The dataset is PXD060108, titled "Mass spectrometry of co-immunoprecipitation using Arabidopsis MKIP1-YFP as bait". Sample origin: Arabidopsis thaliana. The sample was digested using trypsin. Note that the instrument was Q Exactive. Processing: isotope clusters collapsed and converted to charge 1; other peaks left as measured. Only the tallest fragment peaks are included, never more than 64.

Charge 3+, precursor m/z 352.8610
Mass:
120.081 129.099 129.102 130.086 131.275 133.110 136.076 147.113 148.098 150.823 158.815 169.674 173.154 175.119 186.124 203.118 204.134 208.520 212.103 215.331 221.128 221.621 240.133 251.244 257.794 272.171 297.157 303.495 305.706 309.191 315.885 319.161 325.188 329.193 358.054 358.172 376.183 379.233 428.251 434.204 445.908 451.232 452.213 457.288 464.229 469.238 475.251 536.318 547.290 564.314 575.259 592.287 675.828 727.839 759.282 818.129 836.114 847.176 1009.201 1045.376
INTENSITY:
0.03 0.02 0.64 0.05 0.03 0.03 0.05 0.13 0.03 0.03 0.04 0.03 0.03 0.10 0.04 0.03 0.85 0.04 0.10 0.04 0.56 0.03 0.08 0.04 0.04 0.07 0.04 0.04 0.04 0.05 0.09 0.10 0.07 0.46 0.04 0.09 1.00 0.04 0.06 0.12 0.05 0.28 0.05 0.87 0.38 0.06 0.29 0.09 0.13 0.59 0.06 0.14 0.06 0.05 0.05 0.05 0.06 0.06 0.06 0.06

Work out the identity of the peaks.
147.113 [y1] | 204.134 [y2] | 319.161 [y3] | 376.183 [y4] | 475.251 [y5] | 469.238 [b4] | 129.102 [y1-H2O] | 130.086 [y1-NH3] | 186.124 [y2-H2O] | 358.172 [y4-H2O] | 240.133 [b2-H2O] | 451.232 [b4-H2O] | 452.213 [b4-NH3] | 564.314 [b5-H2O] | 212.103 [internal-PN] | 325.188 [internal-PNL]

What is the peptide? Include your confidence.
1. EKPNLVGDGK: confident

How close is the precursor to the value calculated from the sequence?
The theoretical value, m/z 352.8610, yields a relative error of 0.0 ppm.

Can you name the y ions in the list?
y1, y2, y3, y4 and y5.